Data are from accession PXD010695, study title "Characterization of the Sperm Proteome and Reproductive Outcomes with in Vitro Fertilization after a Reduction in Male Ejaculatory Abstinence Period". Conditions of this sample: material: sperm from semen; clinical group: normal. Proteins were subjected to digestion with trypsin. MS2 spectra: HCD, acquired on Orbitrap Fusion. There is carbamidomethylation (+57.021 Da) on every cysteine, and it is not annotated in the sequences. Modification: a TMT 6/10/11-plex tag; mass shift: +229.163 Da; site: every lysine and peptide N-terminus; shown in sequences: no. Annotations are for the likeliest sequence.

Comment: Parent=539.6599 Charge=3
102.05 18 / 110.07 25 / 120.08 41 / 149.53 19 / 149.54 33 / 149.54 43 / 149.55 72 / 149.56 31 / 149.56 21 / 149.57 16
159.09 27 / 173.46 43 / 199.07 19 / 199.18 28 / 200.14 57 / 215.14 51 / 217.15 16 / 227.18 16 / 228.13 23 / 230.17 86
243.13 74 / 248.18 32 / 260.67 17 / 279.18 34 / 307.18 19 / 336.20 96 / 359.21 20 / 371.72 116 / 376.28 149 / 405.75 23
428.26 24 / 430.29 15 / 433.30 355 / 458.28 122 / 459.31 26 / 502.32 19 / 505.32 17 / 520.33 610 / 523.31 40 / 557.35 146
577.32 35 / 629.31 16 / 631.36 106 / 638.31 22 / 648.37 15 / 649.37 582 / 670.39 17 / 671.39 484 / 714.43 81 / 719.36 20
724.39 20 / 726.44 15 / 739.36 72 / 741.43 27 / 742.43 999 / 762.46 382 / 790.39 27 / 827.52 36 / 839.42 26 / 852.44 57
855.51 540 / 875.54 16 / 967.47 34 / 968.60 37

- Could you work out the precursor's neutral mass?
  From (m/z − 1.00728) × 3 we get 1615.958 Da.

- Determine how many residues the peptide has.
  It contains 11 residues.

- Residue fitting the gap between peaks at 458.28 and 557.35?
  The residue matching the gap of 99.07 is valine (V), residue mass 99.07.

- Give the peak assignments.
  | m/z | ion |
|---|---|
| 102.05 | Imm-E |
| 199.18 | internal-II-CO |
| 215.14 | internal-IE-CO |
| 217.15 | y2^2+ |
| 227.18 | internal-II |
| 230.17 | cleaved tag |
| 243.13 | internal-IE |
| 260.67 | y3^2+ |
| 359.21 | b1 |
| 376.28 | y1 |
| 430.29 | a2 |
| 433.30 | y2 |
| 458.28 | b2 |
| 502.32 | y3-H2O |
| 520.33 | y3 |
| 557.35 | b3 |
| 631.36 | y4-H2O |
| 649.37 | y4 |
| 671.39 | b4 |
| 714.43 | a5 |
| 742.43 | b5 |
| 762.46 | y5 |
| 827.52 | a6 |
| 855.51 | b6 |
| 875.54 | y6 |
| 968.60 | b7 |

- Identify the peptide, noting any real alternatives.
  EVVNAIIESGK
Match confidence: very strong
Not ruled out: none found

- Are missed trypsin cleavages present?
  None were missed.

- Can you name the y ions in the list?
  y1, y2, y3, y4, y5 and y6.